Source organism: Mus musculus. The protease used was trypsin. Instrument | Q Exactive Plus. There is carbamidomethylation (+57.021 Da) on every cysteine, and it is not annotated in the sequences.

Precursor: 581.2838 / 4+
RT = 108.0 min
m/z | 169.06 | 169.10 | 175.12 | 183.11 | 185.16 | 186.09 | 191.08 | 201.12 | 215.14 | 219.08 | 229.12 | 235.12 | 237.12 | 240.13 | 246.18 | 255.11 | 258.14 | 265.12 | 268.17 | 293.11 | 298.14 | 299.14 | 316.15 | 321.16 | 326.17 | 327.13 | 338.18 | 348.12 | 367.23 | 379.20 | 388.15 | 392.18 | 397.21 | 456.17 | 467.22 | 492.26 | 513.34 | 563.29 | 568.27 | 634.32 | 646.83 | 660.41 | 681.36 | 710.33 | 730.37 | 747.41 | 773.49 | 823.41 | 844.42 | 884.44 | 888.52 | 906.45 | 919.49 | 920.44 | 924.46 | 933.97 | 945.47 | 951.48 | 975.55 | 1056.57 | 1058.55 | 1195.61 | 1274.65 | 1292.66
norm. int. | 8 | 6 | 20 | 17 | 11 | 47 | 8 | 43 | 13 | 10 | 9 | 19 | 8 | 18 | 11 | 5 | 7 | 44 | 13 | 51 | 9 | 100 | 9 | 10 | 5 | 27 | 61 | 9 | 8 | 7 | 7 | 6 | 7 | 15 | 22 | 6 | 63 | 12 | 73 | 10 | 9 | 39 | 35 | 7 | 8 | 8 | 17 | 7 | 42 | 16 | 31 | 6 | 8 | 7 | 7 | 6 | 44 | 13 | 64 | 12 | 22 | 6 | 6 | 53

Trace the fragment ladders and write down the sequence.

Neutral precursor mass: 2321.106 Da, from m/z 581.2838 at charge 4+.

Beginning at water plus a proton (19.018), read the y ions from the C-terminus:
y1 175.12: +156.10 = R
y2 338.18: +163.06 = Y
y3 467.22: +129.04 = E
y4 568.27: +101.05 = T
y5 681.36: +113.09 = L/I
y6 844.42: +163.06 = Y
y7 945.47: +101.05 = T
y8 1058.55: +113.08 = L/I
y9 1195.61: +137.06 = H
y10 1292.66: +97.05 = P
MH+ minus the last y ion: 1029.45 = a gap, left open

b series read N-terminus first; origin at a proton (1.007):
b2 327.13: +326.12 = tentatively Y + Y
b3 456.17: +129.04 = E

Between the cleavages of b 456.17 and y 1292.66, by the precursor mass: 574.29 = a gap, left open

That gives [326.12 Da]E[574.29 Da]PHLTYLTEYR; these steps do not settle the rest. I and L are not distinguished.

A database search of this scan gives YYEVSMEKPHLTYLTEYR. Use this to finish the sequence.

326.12 = YY (calculated 326.127)
574.29 = VSMEK (calculated 574.278)
The peptide's calculated mass is 2321.104 Da.

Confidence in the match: 99%
Explained peaks:
mz,ion
299.14,a_2
568.27,y_4
338.18,y_2
1292.66,y_10
293.11,int. YE
265.12,int. TY
945.47,y_7
201.12,int. EV-CO
844.42,y_6
681.36,y_5
327.13,b_2
467.22,y_3
1058.55,y_8
175.12,y_1
235.12,int. PH
240.13,int. EK-H2O
884.44,y_14 2+
456.17,b_3
215.14,int. LT
321.16,y_2-NH3
219.08,int. SM
298.14,int. EVS-H2O
229.12,int. EV
316.15,int. EVS
646.83,y_10 2+
348.12,int. SME
191.08,int. SM-CO
237.12,int. TY-CO
258.14,int. EK
933.97,y_15 2+
392.18,int. YEV
1274.65,y_10-H2O
1195.61,y_9
492.26,int. EKPH